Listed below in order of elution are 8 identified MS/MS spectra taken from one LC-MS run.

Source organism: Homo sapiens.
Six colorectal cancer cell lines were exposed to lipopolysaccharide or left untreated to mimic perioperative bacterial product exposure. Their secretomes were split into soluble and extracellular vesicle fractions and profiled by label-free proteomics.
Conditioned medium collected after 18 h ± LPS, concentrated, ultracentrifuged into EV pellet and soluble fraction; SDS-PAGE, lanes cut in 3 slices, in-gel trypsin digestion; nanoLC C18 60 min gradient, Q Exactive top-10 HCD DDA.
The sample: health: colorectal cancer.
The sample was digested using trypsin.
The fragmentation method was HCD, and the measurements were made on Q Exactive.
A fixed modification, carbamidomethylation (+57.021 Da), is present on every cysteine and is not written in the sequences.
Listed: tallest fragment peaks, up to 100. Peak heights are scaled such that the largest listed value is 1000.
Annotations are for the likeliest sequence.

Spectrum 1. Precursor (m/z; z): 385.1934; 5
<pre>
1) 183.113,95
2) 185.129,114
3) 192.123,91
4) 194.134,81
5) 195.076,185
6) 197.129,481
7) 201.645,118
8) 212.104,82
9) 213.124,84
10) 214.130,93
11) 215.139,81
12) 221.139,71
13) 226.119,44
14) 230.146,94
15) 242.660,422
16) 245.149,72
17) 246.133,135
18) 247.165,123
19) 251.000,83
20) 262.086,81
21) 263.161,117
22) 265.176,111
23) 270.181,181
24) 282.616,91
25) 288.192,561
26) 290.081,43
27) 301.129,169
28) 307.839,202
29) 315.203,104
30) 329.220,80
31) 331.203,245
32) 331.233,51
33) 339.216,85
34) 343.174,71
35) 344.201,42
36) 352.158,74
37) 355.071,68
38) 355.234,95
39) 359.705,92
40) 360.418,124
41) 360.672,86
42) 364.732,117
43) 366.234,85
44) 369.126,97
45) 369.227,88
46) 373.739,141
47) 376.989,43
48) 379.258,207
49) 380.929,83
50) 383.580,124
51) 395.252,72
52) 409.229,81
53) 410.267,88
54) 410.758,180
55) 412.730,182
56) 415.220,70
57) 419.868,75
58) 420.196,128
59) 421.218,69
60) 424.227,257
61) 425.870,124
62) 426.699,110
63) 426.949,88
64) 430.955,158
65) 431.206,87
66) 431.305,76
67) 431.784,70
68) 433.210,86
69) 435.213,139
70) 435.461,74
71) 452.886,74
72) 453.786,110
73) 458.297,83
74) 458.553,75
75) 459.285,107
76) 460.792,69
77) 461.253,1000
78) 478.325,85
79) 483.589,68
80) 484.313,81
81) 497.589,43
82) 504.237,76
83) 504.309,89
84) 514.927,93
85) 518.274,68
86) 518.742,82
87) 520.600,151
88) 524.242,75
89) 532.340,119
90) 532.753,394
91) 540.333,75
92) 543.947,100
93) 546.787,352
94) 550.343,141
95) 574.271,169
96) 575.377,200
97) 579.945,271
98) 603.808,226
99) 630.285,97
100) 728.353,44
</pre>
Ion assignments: {"185.129": "b2", "307.839": "y7^3", "344.201": "y5^2", "412.730": "y6^2", "461.253": "y7^2", "483.589": "y12^3", "518.274": "y8^2", "546.787": "y9^2", "579.945": "y14^3", "603.808": "y10^2"}
Proposed sequence: AICENKNGNPHRENLR
How sure: 0.99
Other contenders: -
Elemental formula: C77H128N30O26S
Precursor mass error: -1.6 ppm
Bonds covered: 8 of 15
Organism: Homo sapiens

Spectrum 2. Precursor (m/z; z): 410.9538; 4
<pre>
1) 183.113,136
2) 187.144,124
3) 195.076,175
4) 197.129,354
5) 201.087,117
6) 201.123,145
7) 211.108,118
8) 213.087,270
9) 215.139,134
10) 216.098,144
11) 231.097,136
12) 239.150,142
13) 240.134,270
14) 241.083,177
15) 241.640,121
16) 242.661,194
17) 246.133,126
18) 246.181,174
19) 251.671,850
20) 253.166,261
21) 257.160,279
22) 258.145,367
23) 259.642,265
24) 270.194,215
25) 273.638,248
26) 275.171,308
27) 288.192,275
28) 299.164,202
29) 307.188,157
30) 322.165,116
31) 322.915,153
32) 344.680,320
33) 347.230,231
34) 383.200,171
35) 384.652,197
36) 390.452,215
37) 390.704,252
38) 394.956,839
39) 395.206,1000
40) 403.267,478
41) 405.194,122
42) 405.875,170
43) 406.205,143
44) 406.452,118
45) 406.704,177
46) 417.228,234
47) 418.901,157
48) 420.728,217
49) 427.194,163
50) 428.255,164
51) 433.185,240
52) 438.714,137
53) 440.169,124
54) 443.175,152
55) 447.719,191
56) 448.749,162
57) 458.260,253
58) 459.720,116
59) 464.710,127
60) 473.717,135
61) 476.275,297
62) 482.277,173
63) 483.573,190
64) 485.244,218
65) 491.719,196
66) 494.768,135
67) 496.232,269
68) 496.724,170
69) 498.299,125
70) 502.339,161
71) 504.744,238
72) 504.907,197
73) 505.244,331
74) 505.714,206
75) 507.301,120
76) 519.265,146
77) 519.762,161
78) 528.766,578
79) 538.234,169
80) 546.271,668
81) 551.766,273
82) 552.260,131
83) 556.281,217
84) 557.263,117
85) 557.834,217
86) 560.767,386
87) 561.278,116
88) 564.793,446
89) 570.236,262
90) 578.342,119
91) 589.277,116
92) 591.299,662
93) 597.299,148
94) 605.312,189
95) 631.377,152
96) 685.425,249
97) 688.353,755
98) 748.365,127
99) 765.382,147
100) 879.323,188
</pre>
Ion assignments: {"213.087": "a2", "241.083": "b2", "251.671": "y4^2", "257.160": "y2-H2O", "258.145": "y2-NH3", "275.171": "y2", "307.188": "y5-H2O^2", "384.652": "b6^2", "394.956": "parent-CH4SO^4", "395.206": "parent-CH4SO^4+i", "403.267": "y3", "406.452": "parent-H2O^4", "406.704": "parent-H2O^4+i", "494.768": "y8^2", "502.339": "y4", "505.714": "b8^2", "570.236": "b9^2", "631.377": "y5", "765.382": "y12^2"}
Proposed sequence: [-17.0265]-QEM[+15.9949]HKDLEEVKQK
How sure: 0.99
Other contenders: -
Elemental formula: C69H113N19O25S
Precursor mass error: -0.9 ppm
Bonds covered: 8 of 12
Organism: Bos taurus

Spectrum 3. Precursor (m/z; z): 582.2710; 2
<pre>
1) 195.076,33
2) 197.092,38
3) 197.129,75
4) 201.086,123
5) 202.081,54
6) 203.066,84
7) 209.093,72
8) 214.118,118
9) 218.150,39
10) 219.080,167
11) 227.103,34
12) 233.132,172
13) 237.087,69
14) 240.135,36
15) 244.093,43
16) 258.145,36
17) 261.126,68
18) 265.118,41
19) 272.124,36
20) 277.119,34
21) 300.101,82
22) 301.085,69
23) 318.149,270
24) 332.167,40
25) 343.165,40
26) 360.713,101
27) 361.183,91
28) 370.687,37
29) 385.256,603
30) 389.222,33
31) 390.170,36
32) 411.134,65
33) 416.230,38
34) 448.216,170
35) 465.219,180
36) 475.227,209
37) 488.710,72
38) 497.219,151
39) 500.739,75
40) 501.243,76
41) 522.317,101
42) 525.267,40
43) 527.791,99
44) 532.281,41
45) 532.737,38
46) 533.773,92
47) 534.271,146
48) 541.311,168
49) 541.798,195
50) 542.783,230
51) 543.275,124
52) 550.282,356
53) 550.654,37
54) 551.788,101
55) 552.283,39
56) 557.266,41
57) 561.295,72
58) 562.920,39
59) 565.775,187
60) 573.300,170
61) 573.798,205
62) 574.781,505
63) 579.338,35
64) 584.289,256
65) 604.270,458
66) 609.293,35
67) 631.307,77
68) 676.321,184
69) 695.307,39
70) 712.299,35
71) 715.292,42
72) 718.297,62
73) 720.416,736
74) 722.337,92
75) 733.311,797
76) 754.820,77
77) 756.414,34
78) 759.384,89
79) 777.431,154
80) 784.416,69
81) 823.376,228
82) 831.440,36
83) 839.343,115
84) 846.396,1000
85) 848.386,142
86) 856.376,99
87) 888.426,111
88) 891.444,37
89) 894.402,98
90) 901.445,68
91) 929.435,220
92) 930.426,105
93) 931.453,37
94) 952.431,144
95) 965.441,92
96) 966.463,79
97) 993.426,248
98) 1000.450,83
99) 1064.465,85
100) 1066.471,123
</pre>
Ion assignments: {"318.149": "b3", "361.183": "y3", "390.170": "int. M[+15.9949]LE", "465.219": "y8-CH4SO^2", "475.227": "y4", "488.710": "y8-NH3^2", "497.219": "y8^2", "500.739": "y9-CH4SO^2", "501.243": "y9-CH4SO^2+i", "532.737": "y9^2", "604.270": "y5", "733.311": "y6", "846.396": "y7", "929.435": "y8-CH4SO", "993.426": "y8", "1064.465": "y9"}
Proposed sequence: VAM[+15.9949]LEENGER
How sure: 0.99
Other contenders: -
Elemental formula: C46H78N14O19S
Precursor mass error: -1.2 ppm
Bonds covered: 7 of 9
Organism: Homo sapiens

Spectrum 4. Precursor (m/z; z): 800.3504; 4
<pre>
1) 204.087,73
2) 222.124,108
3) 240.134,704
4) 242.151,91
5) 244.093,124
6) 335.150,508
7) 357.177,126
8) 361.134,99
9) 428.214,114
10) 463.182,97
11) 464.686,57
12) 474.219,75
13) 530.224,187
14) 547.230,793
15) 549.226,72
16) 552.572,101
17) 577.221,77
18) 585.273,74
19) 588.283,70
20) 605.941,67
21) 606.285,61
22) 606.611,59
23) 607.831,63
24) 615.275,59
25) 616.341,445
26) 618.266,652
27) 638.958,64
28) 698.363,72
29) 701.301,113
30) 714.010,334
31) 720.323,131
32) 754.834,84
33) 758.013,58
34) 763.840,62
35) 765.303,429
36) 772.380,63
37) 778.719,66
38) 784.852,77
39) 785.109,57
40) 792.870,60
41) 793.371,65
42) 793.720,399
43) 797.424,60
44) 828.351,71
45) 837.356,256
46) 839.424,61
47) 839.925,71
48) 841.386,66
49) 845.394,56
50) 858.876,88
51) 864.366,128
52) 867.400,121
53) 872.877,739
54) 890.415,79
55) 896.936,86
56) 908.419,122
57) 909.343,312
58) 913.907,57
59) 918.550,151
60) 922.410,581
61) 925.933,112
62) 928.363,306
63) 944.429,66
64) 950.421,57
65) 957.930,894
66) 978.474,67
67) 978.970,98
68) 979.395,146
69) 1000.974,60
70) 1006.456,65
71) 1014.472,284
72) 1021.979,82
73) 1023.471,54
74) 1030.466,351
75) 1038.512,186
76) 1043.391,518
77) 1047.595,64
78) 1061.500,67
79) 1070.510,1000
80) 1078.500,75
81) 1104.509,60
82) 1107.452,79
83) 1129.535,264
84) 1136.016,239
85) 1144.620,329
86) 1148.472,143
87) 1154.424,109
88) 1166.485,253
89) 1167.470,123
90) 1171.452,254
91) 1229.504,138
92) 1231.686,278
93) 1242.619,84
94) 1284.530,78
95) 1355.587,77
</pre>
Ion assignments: {"242.151": "int. LQ", "244.093": "int. DQ", "335.150": "y2", "357.177": "int. LQD", "428.214": "int. ALQD", "464.686": "y7^2", "547.230": "y4", "577.221": "y9-H2O^2", "588.283": "b5", "615.275": "b16^3", "618.266": "y5", "638.958": "b17^3", "701.301": "y6-CH4SO", "720.323": "b12^2", "754.834": "b13-H2O^2", "763.840": "b13^2", "765.303": "y6", "828.351": "y21^3", "837.356": "b14^2", "864.366": "b15-NH3^2", "872.877": "b15^2", "922.410": "b16^2", "928.363": "y7", "957.930": "b17^2", "979.395": "y8-CH4SO", "1014.472": "b18^2", "1043.391": "y8", "1078.500": "b19^2", "1107.452": "y9-CH4SO", "1136.016": "b20^2", "1154.424": "y9-NH3", "1171.452": "y9", "1229.504": "b10", "1284.530": "y10"}
Proposed sequence: KLCADQECSHPISM[+15.9949]AVALQDYM[+15.9949]APDCR
How sure: 0.99
Other contenders: -
Elemental formula: C130H208N38O46S5
Precursor mass error: +0.5 ppm
Bonds covered: 16 of 26
Organism: Homo sapiens

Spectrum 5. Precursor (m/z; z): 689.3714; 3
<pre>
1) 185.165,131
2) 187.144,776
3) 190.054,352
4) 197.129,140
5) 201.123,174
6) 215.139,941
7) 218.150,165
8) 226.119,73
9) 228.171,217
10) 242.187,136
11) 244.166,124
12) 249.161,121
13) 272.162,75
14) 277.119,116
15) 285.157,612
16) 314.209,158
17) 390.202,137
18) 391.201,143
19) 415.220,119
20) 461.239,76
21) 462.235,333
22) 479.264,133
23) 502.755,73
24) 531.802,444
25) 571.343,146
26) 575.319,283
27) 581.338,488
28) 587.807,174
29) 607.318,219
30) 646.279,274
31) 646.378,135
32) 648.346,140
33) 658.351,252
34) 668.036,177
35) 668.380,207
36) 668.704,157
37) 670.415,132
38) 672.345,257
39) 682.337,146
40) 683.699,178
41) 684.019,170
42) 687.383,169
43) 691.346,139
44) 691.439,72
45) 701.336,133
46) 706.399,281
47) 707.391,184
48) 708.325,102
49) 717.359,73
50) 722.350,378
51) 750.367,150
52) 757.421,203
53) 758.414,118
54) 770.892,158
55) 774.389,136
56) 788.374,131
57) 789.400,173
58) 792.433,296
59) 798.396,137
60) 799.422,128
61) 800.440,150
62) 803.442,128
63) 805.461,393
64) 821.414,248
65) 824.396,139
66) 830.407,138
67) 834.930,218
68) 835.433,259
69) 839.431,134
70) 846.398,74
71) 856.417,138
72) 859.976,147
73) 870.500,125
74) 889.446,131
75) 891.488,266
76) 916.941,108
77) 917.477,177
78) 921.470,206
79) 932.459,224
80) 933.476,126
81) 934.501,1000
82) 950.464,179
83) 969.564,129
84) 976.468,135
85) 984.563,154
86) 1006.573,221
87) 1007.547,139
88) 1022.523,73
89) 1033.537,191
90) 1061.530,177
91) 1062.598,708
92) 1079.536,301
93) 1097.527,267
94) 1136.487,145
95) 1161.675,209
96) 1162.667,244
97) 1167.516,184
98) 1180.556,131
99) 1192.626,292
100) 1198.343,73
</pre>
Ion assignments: {"285.157": "b3", "391.201": "y3", "462.235": "y4", "575.319": "y5", "658.351": "y6-CH4SO", "668.036": "parent-CH4SO^3", "683.699": "parent-NH3^3", "722.350": "y6", "757.421": "y7-CH4SO", "770.892": "y13^2", "821.414": "y7", "834.930": "y14^2", "835.433": "y14^2+i", "870.500": "b8", "891.488": "y15^2", "932.459": "y8-H2O", "950.464": "y8", "969.564": "b9", "1033.537": "y9-CH4SO", "1079.536": "y9-H2O", "1097.527": "y9"}
Proposed sequence: NGIIKTDKVFEVM[+15.9949]LATDR
How sure: 0.99
Other contenders: -
Elemental formula: C90H152N24O29S
Precursor mass error: +2.2 ppm
Bonds covered: 11 of 17
Organism: Homo sapiens
Probably co-isolated: TLVKEVVQNFAK, 2+, precursor 688.40. Ions: b2 215.139, y2 218.150, b3 314.209, y4 479.264, b5 571.343, y5 607.318, b6 670.415, y7 805.461, y8 934.501, y9 1062.598

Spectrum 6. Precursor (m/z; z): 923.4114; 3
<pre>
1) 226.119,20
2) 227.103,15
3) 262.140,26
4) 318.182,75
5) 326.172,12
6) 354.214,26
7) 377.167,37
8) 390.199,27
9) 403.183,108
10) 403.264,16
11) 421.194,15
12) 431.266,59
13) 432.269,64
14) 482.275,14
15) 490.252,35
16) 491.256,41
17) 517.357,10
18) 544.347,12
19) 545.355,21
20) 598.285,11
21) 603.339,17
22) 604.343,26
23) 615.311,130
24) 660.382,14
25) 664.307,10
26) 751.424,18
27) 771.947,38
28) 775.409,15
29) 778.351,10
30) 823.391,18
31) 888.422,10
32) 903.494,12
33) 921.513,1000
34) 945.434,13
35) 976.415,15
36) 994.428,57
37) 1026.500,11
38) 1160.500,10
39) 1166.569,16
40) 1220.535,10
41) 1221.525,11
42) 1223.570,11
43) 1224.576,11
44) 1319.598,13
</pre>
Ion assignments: {"390.199": "y3", "598.285": "y5-NH3", "615.311": "y5", "888.422": "y7", "945.434": "y8", "976.415": "b8-H2O", "994.428": "b8", "1220.535": "b10", "1221.525": "y10", "1319.598": "b11"}
Proposed sequence: DTNKYEGWPEVVEM[+15.9949]EGCIPQKQD
How sure: 0.90
Other contenders: -
Elemental formula: C118H178N30O43S2
Precursor mass error: +0.7 ppm
Bonds covered: 8 of 22
Organism: Homo sapiens

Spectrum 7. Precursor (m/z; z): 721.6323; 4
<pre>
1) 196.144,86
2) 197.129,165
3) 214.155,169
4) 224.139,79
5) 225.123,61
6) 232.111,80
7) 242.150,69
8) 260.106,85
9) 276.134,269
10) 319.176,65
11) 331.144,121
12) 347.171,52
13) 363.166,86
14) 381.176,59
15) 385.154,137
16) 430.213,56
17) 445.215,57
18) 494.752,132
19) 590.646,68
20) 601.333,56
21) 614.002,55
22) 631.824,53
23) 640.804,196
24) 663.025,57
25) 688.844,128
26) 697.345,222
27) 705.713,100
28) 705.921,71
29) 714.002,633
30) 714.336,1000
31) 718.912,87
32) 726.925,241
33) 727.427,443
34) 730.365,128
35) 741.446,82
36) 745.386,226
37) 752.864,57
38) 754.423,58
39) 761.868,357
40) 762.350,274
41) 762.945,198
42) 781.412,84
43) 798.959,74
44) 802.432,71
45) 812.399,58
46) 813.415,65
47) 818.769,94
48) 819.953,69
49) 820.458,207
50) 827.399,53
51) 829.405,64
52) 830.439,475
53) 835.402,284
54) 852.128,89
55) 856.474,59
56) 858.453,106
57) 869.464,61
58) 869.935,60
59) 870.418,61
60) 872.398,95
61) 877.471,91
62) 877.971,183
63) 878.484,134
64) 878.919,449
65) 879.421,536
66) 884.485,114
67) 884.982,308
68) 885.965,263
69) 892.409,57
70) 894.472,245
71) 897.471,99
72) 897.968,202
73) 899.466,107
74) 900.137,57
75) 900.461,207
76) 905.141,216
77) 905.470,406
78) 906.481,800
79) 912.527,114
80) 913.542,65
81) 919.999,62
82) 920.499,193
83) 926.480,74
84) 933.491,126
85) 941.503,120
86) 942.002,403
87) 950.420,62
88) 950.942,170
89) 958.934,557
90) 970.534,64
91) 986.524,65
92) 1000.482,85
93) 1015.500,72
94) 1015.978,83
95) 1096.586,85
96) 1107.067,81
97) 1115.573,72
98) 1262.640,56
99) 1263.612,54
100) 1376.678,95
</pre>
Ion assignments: {"331.144": "b3", "430.213": "b4", "601.333": "y6", "631.824": "y11^2", "688.844": "y12^2", "730.365": "y7", "745.386": "y13^2", "754.423": "b15^2", "802.432": "b16-H2O^2", "818.769": "y23^3", "830.439": "y15^2", "884.982": "b17^2", "885.965": "y16-NH3^2", "894.472": "y16^2", "900.461": "b9", "905.141": "y25^3", "905.470": "y25^3+i", "986.524": "y9", "1096.586": "b11", "1107.067": "y21^2", "1115.573": "y10", "1262.640": "y11", "1376.678": "y12"}
Proposed sequence: AVCVLKGDGPVQGIINFEQKESNGPVK
How sure: 0.99
Other contenders: -
Elemental formula: C126H207N35O40S
Precursor mass error: +1.4 ppm
Bonds covered: 14 of 26
Organism: Homo sapiens

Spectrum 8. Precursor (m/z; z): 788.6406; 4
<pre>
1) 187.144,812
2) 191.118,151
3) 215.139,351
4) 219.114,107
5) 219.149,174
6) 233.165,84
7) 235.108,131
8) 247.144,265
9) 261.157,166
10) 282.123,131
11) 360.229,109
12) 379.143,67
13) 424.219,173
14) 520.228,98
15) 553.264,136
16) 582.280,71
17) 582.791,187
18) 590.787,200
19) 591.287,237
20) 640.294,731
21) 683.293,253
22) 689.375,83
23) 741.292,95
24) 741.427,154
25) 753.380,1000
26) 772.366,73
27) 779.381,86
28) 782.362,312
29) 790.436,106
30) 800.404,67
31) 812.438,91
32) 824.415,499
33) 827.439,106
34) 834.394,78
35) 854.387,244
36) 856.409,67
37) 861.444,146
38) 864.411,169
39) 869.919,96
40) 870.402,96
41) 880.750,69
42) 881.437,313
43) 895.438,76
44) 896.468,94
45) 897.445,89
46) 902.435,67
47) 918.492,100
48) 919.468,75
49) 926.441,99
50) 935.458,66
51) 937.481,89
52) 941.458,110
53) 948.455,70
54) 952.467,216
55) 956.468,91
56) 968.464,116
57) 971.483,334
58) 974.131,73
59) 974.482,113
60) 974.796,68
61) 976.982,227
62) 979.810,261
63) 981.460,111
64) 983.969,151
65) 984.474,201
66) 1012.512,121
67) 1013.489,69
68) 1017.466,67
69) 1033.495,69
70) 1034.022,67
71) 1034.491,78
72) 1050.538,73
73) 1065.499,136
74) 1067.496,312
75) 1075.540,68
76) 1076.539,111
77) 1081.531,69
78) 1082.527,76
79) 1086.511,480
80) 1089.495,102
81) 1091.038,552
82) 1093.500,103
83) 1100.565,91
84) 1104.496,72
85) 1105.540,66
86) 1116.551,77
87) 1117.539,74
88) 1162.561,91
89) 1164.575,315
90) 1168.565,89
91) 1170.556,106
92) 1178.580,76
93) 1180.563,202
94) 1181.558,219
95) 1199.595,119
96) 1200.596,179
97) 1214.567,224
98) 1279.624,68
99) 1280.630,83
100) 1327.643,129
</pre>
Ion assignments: {"187.144": "a2", "191.118": "int. FA-CO", "215.139": "b2", "219.114": "int. FA", "261.157": "y2", "424.219": "y3", "553.264": "y4", "591.287": "y10-H2O^2", "640.294": "y5", "753.380": "y6", "800.404": "b23^3", "824.415": "y7", "861.444": "b17^2", "864.411": "y15-NH3^2", "919.468": "b10-H2O", "937.481": "b10", "941.458": "b18^2", "968.464": "b19-NH3^2", "971.483": "y8", "976.982": "b19^2", "979.810": "y27^3", "1082.527": "b21-NH3^2", "1086.511": "y9", "1091.038": "b21^2", "1164.575": "b22^2", "1199.595": "y10", "1279.624": "b13", "1280.630": "b13+i"}
Proposed sequence: TLAGGIHATDLNDKSVQCALDFAISEYNK
How sure: 0.99
Other contenders: -
Elemental formula: C136H215N37O47S
Precursor mass error: +1.3 ppm
Bonds covered: 14 of 28
Organism: Homo sapiens